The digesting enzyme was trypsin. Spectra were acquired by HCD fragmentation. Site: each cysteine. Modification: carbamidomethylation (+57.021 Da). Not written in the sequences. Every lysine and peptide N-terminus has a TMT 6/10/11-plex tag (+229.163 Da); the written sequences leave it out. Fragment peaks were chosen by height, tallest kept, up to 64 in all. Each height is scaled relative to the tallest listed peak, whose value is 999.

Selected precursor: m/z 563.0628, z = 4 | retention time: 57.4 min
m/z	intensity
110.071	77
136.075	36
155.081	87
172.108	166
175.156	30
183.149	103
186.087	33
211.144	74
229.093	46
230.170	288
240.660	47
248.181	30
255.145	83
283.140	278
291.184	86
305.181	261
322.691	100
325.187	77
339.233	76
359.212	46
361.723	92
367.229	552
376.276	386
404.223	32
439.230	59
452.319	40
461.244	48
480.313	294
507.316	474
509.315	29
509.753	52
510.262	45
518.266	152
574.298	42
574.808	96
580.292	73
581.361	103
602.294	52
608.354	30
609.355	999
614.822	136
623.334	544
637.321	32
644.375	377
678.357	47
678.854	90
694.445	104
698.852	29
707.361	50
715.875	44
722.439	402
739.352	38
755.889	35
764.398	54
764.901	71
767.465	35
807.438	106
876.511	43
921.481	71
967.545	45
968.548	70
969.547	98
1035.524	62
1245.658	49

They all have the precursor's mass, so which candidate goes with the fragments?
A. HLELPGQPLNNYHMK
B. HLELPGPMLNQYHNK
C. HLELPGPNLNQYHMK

A, peptide HLELPGQPLNNYHMK.

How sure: confident, 99%
Matched peaks: 110.071 = H immonium; 136.075 = Y immonium; 155.081 = internal PG; 183.149 = internal LP-CO; 186.087 = internal GQ; 211.144 = internal LP; 229.093 = internal NN; 230.170 = whole tag; 240.660 = b2²⁺; 283.140 = internal PGQ; 305.181 = b3²⁺; 322.691 = y3²⁺; 325.187 = internal PLN; 339.233 = a1; 361.723 = b4²⁺; 367.229 = b1; 376.276 = y1; 404.223 = y4²⁺; 439.230 = internal PLNN; 452.319 = a2; 461.244 = y5²⁺; 480.313 = b2; 507.316 = y2; 509.753 = y6-NH3²⁺; 518.266 = y6²⁺; 574.808 = y7²⁺; 581.361 = a3; 602.294 = internal PLNNY; 609.355 = b3; 614.822 = y8-NH3²⁺; 623.334 = y8²⁺; 644.375 = y3; 678.854 = y9-NH3²⁺; 694.445 = a4; 707.361 = y10-NH3²⁺; 715.875 = y10²⁺; 722.439 = b4; 739.352 = internal PLNNYH; 755.889 = y11-NH3²⁺; 764.398 = y11²⁺; 764.901 = y11²⁺+i; 807.438 = y4; 876.511 = b6; 921.481 = y5; 1035.524 = y6; 1245.658 = y8